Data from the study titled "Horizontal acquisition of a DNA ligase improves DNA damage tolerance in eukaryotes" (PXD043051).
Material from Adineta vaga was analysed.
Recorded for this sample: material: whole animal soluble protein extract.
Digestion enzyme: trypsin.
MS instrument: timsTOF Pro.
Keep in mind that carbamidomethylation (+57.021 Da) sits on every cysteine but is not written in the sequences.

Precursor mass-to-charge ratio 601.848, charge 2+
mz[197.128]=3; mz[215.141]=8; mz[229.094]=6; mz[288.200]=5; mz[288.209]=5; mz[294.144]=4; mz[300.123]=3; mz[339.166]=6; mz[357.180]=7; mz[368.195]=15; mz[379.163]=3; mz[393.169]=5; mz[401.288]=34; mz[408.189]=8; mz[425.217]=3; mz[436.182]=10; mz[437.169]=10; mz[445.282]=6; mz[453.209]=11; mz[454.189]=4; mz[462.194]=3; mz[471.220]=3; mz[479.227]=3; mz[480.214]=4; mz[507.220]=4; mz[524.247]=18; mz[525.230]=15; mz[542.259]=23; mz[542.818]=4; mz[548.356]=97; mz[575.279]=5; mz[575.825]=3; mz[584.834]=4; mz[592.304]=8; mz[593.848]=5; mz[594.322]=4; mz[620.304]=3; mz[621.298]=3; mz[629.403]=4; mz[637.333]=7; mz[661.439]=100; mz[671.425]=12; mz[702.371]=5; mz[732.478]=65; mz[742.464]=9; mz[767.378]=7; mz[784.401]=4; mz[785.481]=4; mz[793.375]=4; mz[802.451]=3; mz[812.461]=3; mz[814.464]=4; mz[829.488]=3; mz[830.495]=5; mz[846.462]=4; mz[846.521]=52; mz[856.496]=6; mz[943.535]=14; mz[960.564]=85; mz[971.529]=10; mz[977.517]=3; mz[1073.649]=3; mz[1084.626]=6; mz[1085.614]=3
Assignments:
288.20 y2
401.29 y3
548.36 y4
661.44 y5
732.48 y6
846.52 y7
960.56 y8
1073.65 y9
357.18 b3
471.22 b4
542.26 b5
829.49 y7-NH3
943.54 y8-NH3
339.17 b3-H2O
453.21 b4-H2O
454.19 b4-NH3
524.25 b5-H2O
525.23 b5-NH3
637.33 b6-H2O
784.40 b7-H2O
215.14 a2
229.09 internal-NN
445.28 internal-ALFL
Match: ELNNALFLLR [99%]
PTMs: none
Formula: C55H91N15O15
Share of listed intensity explained: 73%
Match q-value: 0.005
Measured neutral mass: 1201.681 Da
Order not fixed by the main ion series: L9-R10